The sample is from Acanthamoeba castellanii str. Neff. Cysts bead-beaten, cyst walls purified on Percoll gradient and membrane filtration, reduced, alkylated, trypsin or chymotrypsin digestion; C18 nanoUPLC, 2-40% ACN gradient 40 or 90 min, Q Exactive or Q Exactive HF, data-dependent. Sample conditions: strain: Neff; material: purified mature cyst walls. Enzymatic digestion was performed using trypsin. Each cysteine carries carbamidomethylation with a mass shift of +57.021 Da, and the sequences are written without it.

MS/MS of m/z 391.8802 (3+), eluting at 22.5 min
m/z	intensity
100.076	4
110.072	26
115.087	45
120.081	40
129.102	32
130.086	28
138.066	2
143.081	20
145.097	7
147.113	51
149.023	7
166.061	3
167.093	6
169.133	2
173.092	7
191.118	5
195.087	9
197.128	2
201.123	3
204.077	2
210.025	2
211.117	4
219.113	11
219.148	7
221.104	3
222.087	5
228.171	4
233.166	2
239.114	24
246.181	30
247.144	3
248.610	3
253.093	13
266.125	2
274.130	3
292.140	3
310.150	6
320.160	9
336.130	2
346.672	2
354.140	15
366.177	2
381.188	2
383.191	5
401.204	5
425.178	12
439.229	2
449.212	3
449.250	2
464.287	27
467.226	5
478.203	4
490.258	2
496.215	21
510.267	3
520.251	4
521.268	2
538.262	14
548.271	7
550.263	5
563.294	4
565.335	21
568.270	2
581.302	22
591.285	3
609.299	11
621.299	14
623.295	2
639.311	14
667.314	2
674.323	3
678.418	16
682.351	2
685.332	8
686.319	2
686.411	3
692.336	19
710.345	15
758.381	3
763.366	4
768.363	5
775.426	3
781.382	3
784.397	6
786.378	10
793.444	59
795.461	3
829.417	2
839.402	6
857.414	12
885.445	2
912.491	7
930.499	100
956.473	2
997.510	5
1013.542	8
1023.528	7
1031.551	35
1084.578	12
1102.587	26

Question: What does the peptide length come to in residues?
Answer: The peptide is 11 residues long.

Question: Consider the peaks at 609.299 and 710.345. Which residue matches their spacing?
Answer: The distance between the peaks is 101.046, which fits the residue mass of threonine (T), 101.048.

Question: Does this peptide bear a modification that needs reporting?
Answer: The answer is no.

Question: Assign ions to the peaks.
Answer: 147.113 y1 +K | 246.181 y2 +V | 197.128 y3(2+) +F | 464.287 y4 +A | 565.335 y5 +T | 678.418 y6 +L | 793.444 y7 +D | 930.499 y8 +H | 1031.551 y9 +T | 1102.587 y10 +A | 143.081 b2 +AA | 381.188 b4 +TH | 496.215 b5 +D | 248.610 b5(2+) | 609.299 b6 +L | 710.345 b7 +T | 781.382 b8 +A | 129.102 y1-H2O | 130.086 y1-NH3 | 228.171 y2-H2O | 912.491 y8-H2O | 1013.542 y9-H2O | 1084.578 y10-H2O | 478.203 b5-H2O | 591.285 b6-H2O | 692.336 b7-H2O | 346.672 b7-H2O(2+) | 763.366 b8-H2O | 115.087 a2 | 581.302 a6 | 682.351 a7 | 145.097 int AT-CO | 173.092 int AT | 191.118 int AF-CO | 211.117 int TH-CO | 219.113 int AF | 219.148 int FV-CO | 221.104 int TH-H2O | 239.114 int TH | 247.144 int FV | 253.093 int HD | 292.140 int ATH-H2O | 310.150 int ATH | 320.160 int TAF | 336.130 int THD-H2O | 354.140 int THD | 366.177 int HDL | 401.204 int DLTA | 425.178 int ATHD | 467.226 int THDL | 110.072 imm H | 120.081 imm F

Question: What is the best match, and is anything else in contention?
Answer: AATHDLTAFVK [99%]

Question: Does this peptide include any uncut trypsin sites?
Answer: Zero missed sites.

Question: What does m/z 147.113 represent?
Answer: m/z 147.113, ion y1, the last residue (K), charge 1+.

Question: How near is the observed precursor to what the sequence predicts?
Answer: The error is -0.2 ppm relative to the theoretical m/z of 391.8803.